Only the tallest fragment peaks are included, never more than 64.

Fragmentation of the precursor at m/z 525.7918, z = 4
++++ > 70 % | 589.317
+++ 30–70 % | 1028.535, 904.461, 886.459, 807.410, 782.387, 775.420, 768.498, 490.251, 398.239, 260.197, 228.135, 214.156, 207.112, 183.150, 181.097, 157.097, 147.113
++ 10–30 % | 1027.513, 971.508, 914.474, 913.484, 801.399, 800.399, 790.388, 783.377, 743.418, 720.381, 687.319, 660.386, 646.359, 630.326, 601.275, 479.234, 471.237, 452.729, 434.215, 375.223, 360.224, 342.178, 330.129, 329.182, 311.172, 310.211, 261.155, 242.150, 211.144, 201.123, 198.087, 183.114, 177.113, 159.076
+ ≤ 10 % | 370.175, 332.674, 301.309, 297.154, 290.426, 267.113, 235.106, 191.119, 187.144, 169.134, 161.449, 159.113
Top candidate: VGANPVPHAQILQSVVDDLK
Confidence: 99%
Precursor error: +0.3 ppm
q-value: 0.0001
Order taken from the database: V1-G2, P5-Q10, I11-Q13, S14-V15
Assigned peaks:
m/z 147.113: y1
m/z 157.097: b2
m/z 228.135: b3
m/z 260.197: y2
m/z 311.172: int NPV
m/z 329.182: int LQS
m/z 330.129: int VDD
m/z 342.178: b4
m/z 375.223: y3
m/z 434.215: int PHAQ
m/z 490.251: y4
m/z 589.317: y5
m/z 660.386: int PHAQIL
m/z 775.420: y7
m/z 886.459: y8-NH3
m/z 971.508: b10

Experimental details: Conditions of this sample: organism: Helicobacter pylori. The peptides come from proteins digested with trypsin.